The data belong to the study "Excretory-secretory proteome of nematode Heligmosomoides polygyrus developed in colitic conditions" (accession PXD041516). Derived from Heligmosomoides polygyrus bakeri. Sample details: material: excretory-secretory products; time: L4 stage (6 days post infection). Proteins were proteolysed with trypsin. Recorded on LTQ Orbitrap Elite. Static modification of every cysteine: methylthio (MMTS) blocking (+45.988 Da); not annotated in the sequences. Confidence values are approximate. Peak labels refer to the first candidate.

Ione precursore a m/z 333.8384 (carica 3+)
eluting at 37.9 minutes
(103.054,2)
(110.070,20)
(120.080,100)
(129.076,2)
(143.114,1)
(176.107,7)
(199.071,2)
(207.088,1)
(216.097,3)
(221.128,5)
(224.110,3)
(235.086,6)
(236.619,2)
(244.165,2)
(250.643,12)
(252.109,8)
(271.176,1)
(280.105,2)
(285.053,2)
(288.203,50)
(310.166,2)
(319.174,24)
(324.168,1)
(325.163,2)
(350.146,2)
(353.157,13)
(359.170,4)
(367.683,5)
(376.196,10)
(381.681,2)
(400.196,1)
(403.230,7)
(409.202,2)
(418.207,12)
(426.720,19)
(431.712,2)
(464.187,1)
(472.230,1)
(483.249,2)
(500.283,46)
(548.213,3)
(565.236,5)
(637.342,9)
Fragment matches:
Imm-H: 110.070
Imm-F: 120.080
int(TN): 216.097
a2: 221.128
y4(2+): 250.643
int(NH): 252.109
y2-17: 271.176
y2: 288.203
y5-18(2+): 310.166
y5(2+): 319.174
int(HPD): 350.146
int(TNH): 353.157
y6-17(2+): 367.683
y6(2+): 376.196
y3: 403.230
y7-17(2+): 418.207
y7(2+): 426.720
int(NHPD): 464.187
y4: 500.283
y5: 637.342
Peptide matches: {"FTNHPDLR": 0.99}
PTMs: none
Chemical formula: C44H66N14O13
Monoisotopic mass: 998.4934 Da
Matched intensity: 86%
Backbone bonds with an ion: 6 of 7
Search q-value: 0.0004
Species: Heligmosomoides polygyrus
Neutral mass: 998.493 Da
Cleavage: one end was not made by the enzyme